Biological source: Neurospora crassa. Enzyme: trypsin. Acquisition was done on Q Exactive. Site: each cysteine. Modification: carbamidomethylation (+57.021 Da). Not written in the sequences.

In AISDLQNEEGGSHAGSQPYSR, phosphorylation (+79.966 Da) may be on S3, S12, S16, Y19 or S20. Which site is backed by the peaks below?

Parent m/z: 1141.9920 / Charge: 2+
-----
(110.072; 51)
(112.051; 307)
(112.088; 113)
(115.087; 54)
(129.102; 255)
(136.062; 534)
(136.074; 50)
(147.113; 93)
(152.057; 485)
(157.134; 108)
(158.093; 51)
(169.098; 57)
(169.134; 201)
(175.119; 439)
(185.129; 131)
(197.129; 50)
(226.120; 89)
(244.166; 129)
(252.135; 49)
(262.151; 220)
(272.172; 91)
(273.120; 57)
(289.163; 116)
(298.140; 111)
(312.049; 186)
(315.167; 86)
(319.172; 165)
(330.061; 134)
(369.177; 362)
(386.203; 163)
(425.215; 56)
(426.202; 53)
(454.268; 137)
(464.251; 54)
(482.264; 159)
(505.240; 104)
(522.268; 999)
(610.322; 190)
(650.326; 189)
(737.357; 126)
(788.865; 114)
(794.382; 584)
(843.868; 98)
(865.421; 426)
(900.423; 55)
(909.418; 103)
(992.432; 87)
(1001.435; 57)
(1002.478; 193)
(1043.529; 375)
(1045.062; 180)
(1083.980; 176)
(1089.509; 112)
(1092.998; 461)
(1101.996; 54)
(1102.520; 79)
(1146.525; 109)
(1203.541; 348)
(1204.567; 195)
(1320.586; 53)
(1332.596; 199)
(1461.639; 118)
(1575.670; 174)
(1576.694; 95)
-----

Judged by y12 at 1203.541, y13 at 1332.596 and y15 at 1575.670, the fit is to S3 and not to S12. Evidence: y7 at 794.382, y8 at 865.421 and y12 at 1203.541. Fits S3. Does not fit S16. Placement on S3 fits y4 at 522.268, y7 at 794.382 and y8 at 865.421; placement on Y19 does not. The modification resides on S3; written in full, AIS[Phospho]DLQNEEGGSHAGSQPYSR.

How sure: 0.99
Ion assignments:
y4 522.27
y7 794.38
precursor-H3PO4^2+ 1093.00
y1 175.12
y8 865.42
b4-H3PO4 369.18
y12 1203.54
y2 262.15
y13 1332.60
y9 1002.48
b6-H3PO4 610.32
y5 650.33
y15 1575.67
b5-H3PO4 482.26
b2 185.13
y6 737.36
y14 1461.64
Imm-R-NH3 112.09
y10 1089.51
y11 1146.53
a2 157.13
y4-NH3 505.24
y16-NH3^2+ 843.87
internal-QP 226.12
internal-GSQ 273.12
y3 425.22
b13-H3PO4 1320.59
Imm-H 110.07
y1-NH3 158.09
Imm-Y 136.07